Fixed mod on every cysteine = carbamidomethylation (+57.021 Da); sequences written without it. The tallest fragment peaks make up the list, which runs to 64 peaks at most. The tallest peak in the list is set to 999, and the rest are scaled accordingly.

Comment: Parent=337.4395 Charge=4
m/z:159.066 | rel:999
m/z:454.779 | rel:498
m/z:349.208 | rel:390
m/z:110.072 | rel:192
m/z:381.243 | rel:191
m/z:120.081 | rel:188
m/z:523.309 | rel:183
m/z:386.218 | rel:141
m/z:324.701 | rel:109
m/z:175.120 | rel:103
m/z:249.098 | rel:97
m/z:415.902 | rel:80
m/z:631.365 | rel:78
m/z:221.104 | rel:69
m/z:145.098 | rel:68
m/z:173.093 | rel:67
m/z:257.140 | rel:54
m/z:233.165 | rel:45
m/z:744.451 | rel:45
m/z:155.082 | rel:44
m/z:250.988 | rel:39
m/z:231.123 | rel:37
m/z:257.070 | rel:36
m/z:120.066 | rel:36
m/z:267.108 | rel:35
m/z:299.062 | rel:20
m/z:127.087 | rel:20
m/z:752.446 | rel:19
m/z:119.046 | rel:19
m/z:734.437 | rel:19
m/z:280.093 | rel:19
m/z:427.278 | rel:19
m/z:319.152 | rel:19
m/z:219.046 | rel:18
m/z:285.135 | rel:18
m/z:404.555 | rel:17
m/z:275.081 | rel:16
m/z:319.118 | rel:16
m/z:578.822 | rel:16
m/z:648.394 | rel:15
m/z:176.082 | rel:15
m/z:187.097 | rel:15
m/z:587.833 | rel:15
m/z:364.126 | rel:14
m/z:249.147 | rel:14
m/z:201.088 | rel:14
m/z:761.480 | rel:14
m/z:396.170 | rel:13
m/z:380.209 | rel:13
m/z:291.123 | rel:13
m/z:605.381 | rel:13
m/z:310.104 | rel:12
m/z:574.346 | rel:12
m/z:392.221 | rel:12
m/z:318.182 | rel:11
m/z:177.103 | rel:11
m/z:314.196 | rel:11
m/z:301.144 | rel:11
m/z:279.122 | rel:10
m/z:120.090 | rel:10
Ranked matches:
* TAEHFLGFLRR (0.99)
Modifications: none | Error: +2.5 ppm | Matched intensity: 59% | Bond coverage: 7 of 10 | Protein: General transcription and DNA repair factor IIH helicase subunit XPD (ERCC2, P18074) | Location: 325-335 | Taxon: Homo sapiens | Precursor neutral mass: 1345.729 Da | Residues whose order the peaks leave open: G7-R10
Assignments: 175.120 = y1, 648.394 = y5, 324.701 = y5^2, 761.480 = y6, 381.243 = y6^2, 454.779 = y7^2, 523.309 = y8^2, 349.208 = y8^3, 587.833 = y9^2, 392.221 = y9^3, 415.902 = y10^3, 173.093 = b2, 314.196 = y2-NH3, 427.278 = y3-NH3, 574.346 = y4-NH3, 631.365 = y5-NH3, 744.451 = y6-NH3, 578.822 = y9-H2O^2, 155.082 = b2-H2O, 145.098 = a2, 201.088 = internal AE, 249.098 = internal EH-H2O, 257.140 = internal HF-CO, 267.108 = internal EH, 285.135 = internal HF, 318.182 = internal FLG, 110.072 = imm(H), 120.081 = imm(F)

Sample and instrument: Sample: Homo sapiens. Digestion enzyme: trypsin. The peptide ions were fragmented by HCD.